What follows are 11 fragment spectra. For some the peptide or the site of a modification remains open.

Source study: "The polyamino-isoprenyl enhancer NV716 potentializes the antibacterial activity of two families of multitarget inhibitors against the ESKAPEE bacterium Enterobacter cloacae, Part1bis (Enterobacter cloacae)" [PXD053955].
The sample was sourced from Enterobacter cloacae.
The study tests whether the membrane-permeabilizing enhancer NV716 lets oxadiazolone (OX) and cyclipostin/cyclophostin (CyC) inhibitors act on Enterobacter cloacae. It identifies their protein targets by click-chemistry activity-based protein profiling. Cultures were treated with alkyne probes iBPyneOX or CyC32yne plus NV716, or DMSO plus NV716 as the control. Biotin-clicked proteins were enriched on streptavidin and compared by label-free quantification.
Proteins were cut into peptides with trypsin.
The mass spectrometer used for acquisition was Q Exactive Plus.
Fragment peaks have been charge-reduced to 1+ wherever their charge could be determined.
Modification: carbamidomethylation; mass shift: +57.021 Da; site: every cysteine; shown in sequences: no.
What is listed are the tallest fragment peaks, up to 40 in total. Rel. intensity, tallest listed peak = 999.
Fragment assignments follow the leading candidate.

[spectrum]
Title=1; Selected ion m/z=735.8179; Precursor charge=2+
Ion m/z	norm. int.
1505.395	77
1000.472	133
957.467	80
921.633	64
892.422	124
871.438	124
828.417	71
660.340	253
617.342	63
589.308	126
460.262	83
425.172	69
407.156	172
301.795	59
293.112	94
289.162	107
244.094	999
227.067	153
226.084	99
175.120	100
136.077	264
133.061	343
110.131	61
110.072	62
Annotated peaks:
y1+ 175.120
y2+ 289.162
y3+ 460.262
y4+ 589.308
y5+ 660.340
b2+ 244.094
b3+ 407.156
y7-CH4SO+ 871.438
b2-H2O+ 226.084
b2-NH3+ 227.067
int. YE 293.112
imm(Y) 136.077
Best hit: DQYEQM(ox)AEK(carb)NR
Posterior probability: 90%
PTMs: oxidation on M6 and carbamylation on K9; Elemental formula: C58H91N19O24S

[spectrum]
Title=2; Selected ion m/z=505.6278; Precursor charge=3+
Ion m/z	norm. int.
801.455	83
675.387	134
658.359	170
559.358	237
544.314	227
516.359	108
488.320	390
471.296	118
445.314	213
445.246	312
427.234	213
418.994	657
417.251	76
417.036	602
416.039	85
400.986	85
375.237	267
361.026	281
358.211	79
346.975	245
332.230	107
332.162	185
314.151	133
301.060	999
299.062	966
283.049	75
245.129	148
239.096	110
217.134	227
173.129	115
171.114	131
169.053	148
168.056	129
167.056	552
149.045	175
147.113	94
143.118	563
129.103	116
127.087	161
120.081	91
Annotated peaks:
y1+ 147.113
y3+ 375.237
y4+ 488.320
y5+ 559.358
y7+ 801.455
b2+ 171.114
y1-H2O+ 129.103
y3-NH3+ 358.211
y4-NH3+ 471.296
a2+ 143.118
int. PFS-H2O 314.151
int. PFS 332.162
int. NQAL 427.234
int. LPFS 445.246
int. PFSIV 544.314
int. PFSIVN 658.359
imm(F) 120.081
Best hit: GLPFSIVNQALGK(carb)K
Posterior probability: 40%

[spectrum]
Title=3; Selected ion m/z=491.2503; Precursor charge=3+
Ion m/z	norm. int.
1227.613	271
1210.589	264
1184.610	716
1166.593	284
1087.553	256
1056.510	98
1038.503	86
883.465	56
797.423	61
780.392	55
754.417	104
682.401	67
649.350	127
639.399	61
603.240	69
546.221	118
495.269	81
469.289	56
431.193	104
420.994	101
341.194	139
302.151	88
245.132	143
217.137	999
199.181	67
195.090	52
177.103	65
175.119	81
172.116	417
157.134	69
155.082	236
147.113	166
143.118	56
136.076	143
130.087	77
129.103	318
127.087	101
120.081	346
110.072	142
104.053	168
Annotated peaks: nothing assigned
Best hit: unknown

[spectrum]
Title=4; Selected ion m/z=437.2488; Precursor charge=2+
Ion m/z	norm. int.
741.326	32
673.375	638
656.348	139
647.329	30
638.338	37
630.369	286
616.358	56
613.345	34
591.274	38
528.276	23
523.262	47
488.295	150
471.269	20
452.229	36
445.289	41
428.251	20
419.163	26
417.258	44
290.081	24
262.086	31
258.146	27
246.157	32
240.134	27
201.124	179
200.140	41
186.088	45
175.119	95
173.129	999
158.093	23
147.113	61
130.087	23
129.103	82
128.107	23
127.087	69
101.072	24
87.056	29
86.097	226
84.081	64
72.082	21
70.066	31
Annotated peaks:
y1+ 175.119
y2+ 246.157
y3+ 417.258
y4+ 488.295
y5+ 616.358
y6+ 673.375
b2+ 201.124
b3+ 258.146
y1-NH3+ 158.093
y4-NH3+ 471.269
y6-NH3+ 656.348
b3-H2O+ 240.134
a2+ 173.129
int. GQ 186.088
imm(L/I) 86.097
imm(Q) 101.072
Best hit: SIGQAK(carb)AR
Posterior probability: 90%
PTMs: carbamylation on K6; Elemental formula: C35H64N14O12

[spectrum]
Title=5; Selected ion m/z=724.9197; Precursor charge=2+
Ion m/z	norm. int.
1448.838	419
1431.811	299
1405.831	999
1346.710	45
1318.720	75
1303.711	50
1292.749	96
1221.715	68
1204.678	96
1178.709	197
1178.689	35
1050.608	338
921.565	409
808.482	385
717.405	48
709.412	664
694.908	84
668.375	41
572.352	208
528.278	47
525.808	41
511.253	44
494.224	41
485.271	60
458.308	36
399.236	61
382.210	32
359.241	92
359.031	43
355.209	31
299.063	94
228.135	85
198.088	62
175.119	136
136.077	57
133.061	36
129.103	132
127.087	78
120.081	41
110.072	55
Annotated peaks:
y1+ 175.119
y3+ 359.241
y4+ 458.308
y5+ 572.352
y6+ 709.412
y6++ 355.209
y7+ 808.482
y8+ 921.565
y9+ 1050.608
y9++ 525.808
y10+ 1221.715
y11++ 668.375
b2+ 228.135
b3+ 399.236
b4+ 528.278
y10-NH3+ 1204.678
y11-NH3+ 1318.720
b3-NH3+ 382.210
b4-NH3+ 511.253
precursor+ 1448.838
imm(H) 110.072
Best hit: LNK(carb)ELVHNVALR
Posterior probability: 90%
PTMs: carbamylation on K3; Elemental formula: C63H109N21O18

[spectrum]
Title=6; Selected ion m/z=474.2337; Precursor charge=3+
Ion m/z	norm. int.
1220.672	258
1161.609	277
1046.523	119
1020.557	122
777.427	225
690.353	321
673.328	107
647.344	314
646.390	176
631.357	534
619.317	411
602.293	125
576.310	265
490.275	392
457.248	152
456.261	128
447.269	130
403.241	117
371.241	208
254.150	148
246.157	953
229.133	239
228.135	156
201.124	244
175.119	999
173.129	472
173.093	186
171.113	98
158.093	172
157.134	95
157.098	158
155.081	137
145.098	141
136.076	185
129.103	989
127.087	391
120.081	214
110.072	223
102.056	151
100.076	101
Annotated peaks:
y1+ 175.119
y3+ 403.241
y4+ 490.275
y5+ 619.317
y6+ 690.353
b2+ 173.093
y1-NH3+ 158.093
y5-NH3+ 602.293
y6-NH3+ 673.328
b2-H2O+ 155.081
b3-H2O+ 254.150
a2+ 145.098
imm(E) 102.056
Best hit: ATVADCLAESGK(carb)R
Posterior probability: 90%
PTMs: carbamylation on K12; Elemental formula: C56H97N19O22S

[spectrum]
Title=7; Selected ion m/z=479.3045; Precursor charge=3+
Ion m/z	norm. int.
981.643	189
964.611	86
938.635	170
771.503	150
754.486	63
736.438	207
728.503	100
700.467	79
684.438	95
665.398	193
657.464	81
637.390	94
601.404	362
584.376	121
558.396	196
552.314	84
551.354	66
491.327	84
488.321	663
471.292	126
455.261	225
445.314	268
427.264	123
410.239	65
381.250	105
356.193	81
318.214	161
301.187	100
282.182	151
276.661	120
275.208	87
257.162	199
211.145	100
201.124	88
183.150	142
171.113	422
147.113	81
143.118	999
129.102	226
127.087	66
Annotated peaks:
y1+ 147.113
y2+ 318.214
y4+ 488.321
y5+ 601.404
y6+ 700.467
y7+ 771.503
y9+ 981.643
y9++ 491.327
b2+ 171.113
b6+ 455.261
b7+ 552.314
b8+ 665.398
b9+ 736.438
y1-H2O+ 129.102
y2-NH3+ 301.187
y4-NH3+ 471.292
y5-NH3+ 584.376
y7-NH3+ 754.486
y9-NH3+ 964.611
a2+ 143.118
a6+ 427.264
int. LP-CO 183.150
int. LP 211.145
int. PLA 282.182
int. GLPL 381.250
int. PLAVLG 551.354
Best hit: AVGGGLPLAVLGIK(carb)K
Posterior probability: 90%
PTMs: carbamylation on K14; Elemental formula: C66H118N18O17

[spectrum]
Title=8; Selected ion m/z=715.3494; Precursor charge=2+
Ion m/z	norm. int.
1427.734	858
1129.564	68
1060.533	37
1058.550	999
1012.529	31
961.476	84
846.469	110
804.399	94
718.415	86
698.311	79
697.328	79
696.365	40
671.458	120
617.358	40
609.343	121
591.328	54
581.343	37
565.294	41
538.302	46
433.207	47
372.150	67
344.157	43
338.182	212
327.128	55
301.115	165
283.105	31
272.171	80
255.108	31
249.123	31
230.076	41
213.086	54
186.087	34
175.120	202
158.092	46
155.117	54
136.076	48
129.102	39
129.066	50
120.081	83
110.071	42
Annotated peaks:
y1+ 175.120
y5+ 617.358
y6+ 718.415
y7+ 846.469
y9+ 1058.550
y10+ 1129.564
y10++ 565.294
b2+ 129.066
b3+ 186.087
b4+ 301.115
b5+ 372.150
b4-H2O+ 283.105
a3+ 158.092
a5+ 344.157
int. PD 213.086
int. GGD 230.076
Best hit: AGGDAPDQTT(fo)TIVR
Posterior probability: 40%
Other candidates: AGGDAPDQTTT(fo)IVR [40%]
Positional isomers that this scan does not fully resolve.

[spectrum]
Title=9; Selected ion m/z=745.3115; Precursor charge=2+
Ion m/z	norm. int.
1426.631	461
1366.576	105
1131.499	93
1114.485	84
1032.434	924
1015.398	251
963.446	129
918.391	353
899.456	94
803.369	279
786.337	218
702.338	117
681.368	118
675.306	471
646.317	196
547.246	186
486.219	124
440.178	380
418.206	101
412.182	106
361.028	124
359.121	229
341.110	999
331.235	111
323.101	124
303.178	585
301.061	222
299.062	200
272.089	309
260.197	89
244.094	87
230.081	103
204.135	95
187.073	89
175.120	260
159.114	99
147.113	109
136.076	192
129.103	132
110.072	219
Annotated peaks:
y1+ 175.120
y2+ 303.178
y3+ 418.206
y4+ 547.246
y6+ 675.306
y7+ 803.369
y8+ 918.391
y9+ 1032.434
y10+ 1131.499
b3+ 272.089
b4+ 359.121
y7-NH3+ 786.337
y9-NH3+ 1015.398
y10-NH3+ 1114.485
b4-H2O+ 341.110
b5-H2O+ 440.178
a3+ 244.094
int. GE 187.073
Best hit: (fo)-GGESVNDQGAEDQR
Posterior probability: 70%
Other candidates: GGES(fo)VNDQGAEDQR [20%]
Positional isomers that this scan does not fully resolve.

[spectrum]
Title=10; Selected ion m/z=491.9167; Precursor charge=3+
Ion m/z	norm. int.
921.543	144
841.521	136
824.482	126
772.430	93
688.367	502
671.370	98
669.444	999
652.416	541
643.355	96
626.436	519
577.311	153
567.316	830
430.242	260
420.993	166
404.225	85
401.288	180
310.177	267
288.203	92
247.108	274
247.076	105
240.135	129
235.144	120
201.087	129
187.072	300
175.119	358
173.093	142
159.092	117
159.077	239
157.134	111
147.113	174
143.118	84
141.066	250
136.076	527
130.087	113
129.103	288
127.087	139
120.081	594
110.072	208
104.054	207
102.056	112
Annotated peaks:
y1+ 175.119
y2+ 288.203
y3+ 401.288
y5+ 669.444
y7+ 841.521
b2+ 187.072
y5-NH3+ 652.416
a2+ 159.077
imm(E) 102.056
imm(M) 104.054
Best hit: ADMDAETAPK(carb)LLR
Posterior probability: 90%
PTMs: carbamylation on K10; Elemental formula: C61H104N18O22S

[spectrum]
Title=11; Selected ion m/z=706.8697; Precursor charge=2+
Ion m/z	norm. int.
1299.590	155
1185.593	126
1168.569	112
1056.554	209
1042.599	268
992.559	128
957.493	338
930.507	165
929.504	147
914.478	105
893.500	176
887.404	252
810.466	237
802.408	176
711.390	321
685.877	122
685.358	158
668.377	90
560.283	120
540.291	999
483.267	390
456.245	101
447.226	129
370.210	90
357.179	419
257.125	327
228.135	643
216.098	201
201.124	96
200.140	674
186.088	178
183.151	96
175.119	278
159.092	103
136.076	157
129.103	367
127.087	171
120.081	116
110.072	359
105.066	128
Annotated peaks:
y1+ 175.119
y5+ 483.267
y6+ 540.291
y7+ 711.390
y8+ 810.466
y9+ 957.493
y10+ 1056.554
y11+ 1185.593
b2+ 228.135
b3+ 357.179
b4+ 456.245
y9-CH4SO+ 893.500
y10-CH4SO+ 992.559
y11-NH3+ 1168.569
a2+ 200.140
Best hit: NLEVM(ox)VK(carb)GPGPGR
Posterior probability: 90%
PTMs: oxidation on M5 and carbamylation on K7; Elemental formula: C59H101N19O19S